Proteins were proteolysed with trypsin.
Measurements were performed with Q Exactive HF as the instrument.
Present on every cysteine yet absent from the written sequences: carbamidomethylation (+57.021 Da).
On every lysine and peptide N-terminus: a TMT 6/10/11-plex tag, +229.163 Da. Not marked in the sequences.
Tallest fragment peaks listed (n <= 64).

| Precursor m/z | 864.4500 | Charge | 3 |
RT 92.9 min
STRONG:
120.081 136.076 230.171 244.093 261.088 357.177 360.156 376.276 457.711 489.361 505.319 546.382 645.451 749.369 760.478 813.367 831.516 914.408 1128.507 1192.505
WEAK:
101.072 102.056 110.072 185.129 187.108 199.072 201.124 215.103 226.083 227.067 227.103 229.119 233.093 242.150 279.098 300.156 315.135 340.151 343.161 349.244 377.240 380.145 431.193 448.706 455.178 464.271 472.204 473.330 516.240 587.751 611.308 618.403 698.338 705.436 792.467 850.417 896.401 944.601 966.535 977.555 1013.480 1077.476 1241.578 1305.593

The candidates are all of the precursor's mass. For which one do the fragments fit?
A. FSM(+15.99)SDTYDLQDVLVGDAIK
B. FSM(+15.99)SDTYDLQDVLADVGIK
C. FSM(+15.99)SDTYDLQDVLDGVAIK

Candidate B, FSM(+15.99)SDTYDLQDVLADVGIK.

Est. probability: 0.99
Peak identities: 376.276 (y1); 489.361 (y2); 546.382 (y3); 645.451 (y4); 760.478 (y5); 831.516 (y6); 944.601 (y7); 377.240 (b1); 464.271 (b2); 611.308 (b3); 698.338 (b4); 813.367 (b5); 914.408 (b6); 1077.476 (b7); 1192.505 (b8); 1305.593 (b9); 749.369 (b5-CH4SO); 850.417 (b6-CH4SO); 896.401 (b6-H2O); 1013.480 (b7-CH4SO); 1128.507 (b8-CH4SO); 349.244 (a1); 185.129 (internal-LA); 187.108 (internal-DV-CO); 201.124 (internal-DL-CO); 215.103 (internal-DV); 229.119 (internal-DL); 242.150 (internal-LQ); 244.093 (internal-QD); 279.098 (internal-YD); 300.156 (internal-LAD); 343.161 (internal-QDV); 357.177 (internal-DLQ); 380.145 (internal-DTY); 472.204 (internal-DLQD); 101.072 (immonium Q); 120.081 (immonium F); 136.076 (immonium Y); 230.171 (tag ion)